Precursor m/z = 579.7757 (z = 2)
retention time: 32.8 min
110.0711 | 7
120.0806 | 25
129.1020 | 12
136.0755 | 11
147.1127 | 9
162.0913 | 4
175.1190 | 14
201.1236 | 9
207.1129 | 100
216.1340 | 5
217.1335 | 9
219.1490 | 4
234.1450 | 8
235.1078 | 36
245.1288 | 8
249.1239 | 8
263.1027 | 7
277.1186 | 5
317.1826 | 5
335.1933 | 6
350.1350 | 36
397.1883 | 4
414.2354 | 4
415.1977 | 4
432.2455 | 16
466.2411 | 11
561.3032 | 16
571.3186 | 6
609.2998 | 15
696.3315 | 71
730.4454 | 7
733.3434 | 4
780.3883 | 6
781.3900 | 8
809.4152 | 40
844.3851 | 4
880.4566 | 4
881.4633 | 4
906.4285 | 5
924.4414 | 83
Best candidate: SFDLSE[Methyl]YQR - 90%
Mods: methylation on E6 | Molecular formula: C51H75N13O18 | Calculated monoisotopic mass: 1157.5353 Da | Species: Flavobacterium johnsoniae
Annotated peaks:
110.0711 | 7 ?
120.0806 | 25 imm. F
129.1020 | 12 ?
136.0755 | 11 imm. Y
147.1127 | 9 ?
162.0913 | 4 ?
175.1190 | 14 y1
201.1236 | 9 int(LS)
207.1129 | 100 a2
216.1340 | 5 ?
217.1335 | 9 ?
219.1490 | 4 ?
234.1450 | 8 ?
235.1078 | 36 b2
245.1288 | 8 ?
249.1239 | 8 ?
263.1027 | 7 int(FD)
277.1186 | 5 ?
317.1826 | 5 ?
335.1933 | 6 ?
350.1350 | 36 b3
397.1883 | 4 ?
414.2354 | 4 ?
415.1977 | 4 ?
432.2455 | 16 ?
466.2411 | 11 y3
561.3032 | 16 ?
571.3186 | 6 ?
609.2998 | 15 y4
696.3315 | 71 y5
730.4454 | 7 ?
733.3434 | 4 ?
780.3883 | 6 ?
781.3900 | 8 ?
809.4152 | 40 y6
844.3851 | 4 ?
880.4566 | 4 ?
881.4633 | 4 ?
906.4285 | 5 y7-H2O
924.4414 | 83 y7

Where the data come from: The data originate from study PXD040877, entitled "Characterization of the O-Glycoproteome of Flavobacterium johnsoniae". Biological source: Flavobacterium johnsoniae UW101. The sample: strain: UW101; extract: SDS-PAGE gel bands, trypsin digest. The digesting enzyme was trypsin. The experiment used Orbitrap Fusion Lumos as its mass spectrometer.